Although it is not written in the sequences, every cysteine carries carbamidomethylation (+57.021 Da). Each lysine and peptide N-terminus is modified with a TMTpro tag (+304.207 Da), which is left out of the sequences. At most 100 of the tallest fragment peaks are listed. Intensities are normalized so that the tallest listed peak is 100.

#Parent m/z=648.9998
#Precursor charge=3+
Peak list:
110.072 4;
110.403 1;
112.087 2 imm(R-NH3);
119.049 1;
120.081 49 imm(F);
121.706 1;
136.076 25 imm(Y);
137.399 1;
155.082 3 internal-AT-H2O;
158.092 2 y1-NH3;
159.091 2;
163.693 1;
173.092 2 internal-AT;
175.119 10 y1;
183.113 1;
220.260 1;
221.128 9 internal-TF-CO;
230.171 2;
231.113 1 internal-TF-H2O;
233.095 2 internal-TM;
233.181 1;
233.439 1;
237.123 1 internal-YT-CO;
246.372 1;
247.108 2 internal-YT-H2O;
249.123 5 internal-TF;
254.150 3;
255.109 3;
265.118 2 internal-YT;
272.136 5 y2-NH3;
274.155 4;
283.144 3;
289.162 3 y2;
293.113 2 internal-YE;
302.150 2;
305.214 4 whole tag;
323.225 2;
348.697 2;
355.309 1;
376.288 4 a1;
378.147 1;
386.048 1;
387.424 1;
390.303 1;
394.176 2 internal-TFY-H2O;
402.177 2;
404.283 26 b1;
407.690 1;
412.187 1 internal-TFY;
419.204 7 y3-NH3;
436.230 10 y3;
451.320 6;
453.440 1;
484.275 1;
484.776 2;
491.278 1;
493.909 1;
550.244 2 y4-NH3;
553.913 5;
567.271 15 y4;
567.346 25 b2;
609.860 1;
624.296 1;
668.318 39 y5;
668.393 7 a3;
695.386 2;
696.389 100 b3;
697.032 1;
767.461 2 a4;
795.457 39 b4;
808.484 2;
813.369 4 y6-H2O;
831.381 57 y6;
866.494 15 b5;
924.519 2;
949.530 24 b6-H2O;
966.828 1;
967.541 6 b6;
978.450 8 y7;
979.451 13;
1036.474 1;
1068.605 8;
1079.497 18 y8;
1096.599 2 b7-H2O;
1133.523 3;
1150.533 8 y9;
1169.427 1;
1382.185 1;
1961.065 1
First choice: VYEVATFYTMFNR
Estimated confidence: very high
Lower-ranked matches: none close
Mods: only the fixed ones | Elemental formula: C85[13C]7H134N18[15N]2O24S | Monoisotopic mass: 1943.9776 Da | Intensity explained: 84% | Bonds covered: 12 of 12 | Species: Python bivittatus | Observed mass: 1943.978 Da

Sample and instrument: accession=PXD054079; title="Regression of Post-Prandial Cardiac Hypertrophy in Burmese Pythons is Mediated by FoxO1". The sample was prepared from Python bivittatus. Experimental condition: material: heart ventricle tissue; mixed: pooled feeding timepoints (TMT multiplex). Peptides were produced with trypsin as the protease. The data come from Q Exactive HF-X. Note that fragments of known charge are reported as if singly charged.